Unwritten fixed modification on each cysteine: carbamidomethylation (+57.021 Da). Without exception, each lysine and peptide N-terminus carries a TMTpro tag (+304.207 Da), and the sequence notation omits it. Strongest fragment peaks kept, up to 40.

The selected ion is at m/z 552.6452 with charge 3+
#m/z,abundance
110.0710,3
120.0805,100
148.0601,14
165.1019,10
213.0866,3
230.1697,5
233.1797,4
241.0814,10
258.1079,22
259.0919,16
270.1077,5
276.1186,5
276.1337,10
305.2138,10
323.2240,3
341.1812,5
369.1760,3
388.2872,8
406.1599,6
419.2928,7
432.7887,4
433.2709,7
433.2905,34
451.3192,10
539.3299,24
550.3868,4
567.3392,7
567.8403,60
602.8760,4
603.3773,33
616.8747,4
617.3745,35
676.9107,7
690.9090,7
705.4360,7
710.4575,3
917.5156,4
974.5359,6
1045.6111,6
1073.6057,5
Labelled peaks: 148.0601 (y1 +E), 276.1186 (y2 +Q), 433.2709 (b1 +Q), 433.2905 (b2^2+ +K), 539.3299 (b4^2+ +PD), 567.8403 (b5^2+ +G), 617.3745 (b6^2+ +V), 690.9090 (b7^2+ +F), 258.1079 (y2-H2O), 259.0919 (y2-NH3), 406.1599 (y3-NH3), 213.0866 (int. PD), 270.1077 (int. PDG), 276.1337 (int. FQ), 369.1760 (int. PDGV), 120.0805 (immonium F), 305.2138 (cleaved tag)
Top candidate: QKPDGVFQE - very high, 99%
Modifications: only the fixed ones
Mass error: -2.3 ppm
Intensity explained: 69%
Bonds covered: 7 of 8
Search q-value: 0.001
From protein: Complement C3 (C3, P01024)
Residues: 1112-1120
Protein's organism: Homo sapiens
Precursor neutral mass: 1654.914 Da

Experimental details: Sample species: Homo sapiens. For digestion, trypsin was used. Mass spectrometer: Orbitrap Exploris 480. Fragmentation method: HCD.